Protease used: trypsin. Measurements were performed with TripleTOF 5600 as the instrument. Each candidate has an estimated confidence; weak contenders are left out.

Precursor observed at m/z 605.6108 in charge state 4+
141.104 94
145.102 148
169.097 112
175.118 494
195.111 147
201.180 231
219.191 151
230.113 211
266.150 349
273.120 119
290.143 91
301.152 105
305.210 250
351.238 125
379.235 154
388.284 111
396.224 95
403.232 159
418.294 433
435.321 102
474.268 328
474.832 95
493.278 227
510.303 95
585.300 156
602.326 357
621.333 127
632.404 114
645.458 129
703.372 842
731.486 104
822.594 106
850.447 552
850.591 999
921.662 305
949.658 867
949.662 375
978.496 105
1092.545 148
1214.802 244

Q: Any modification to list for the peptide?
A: Yes, namely an iTRAQ 8-plex tag on the N-terminus and an iTRAQ 8-plex tag on K2.

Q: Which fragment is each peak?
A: 169.097 internal PA, 175.118 y1, 195.111 internal PP, 230.113 internal TQ, 266.150 internal PPA, 273.120 y2-NH3, 290.143 y2, 301.152 internal TQA, 305.210 tag ion, 379.235 internal PPAI, 396.224 internal PAIN, 403.232 y3, 418.294 b1, 474.268 y4, 493.278 internal PPAIN, 585.300 y5-NH3, 602.326 y5, 621.333 internal PPAINQ, 703.372 y6, 822.594 a2, 850.447 y7, 850.591 b2, 921.662 a3, 949.662 b3, 978.496 y8, 1092.545 y9, 1214.802 b6

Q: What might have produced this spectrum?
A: [+304.2054]-LK[+304.2054]VPPAINQFTQALDR
Confidence: 0.99

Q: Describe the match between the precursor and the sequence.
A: The calculated value is m/z 605.6125, and the resulting error is -2.8 ppm.

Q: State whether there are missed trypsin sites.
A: After K2; 1 in total.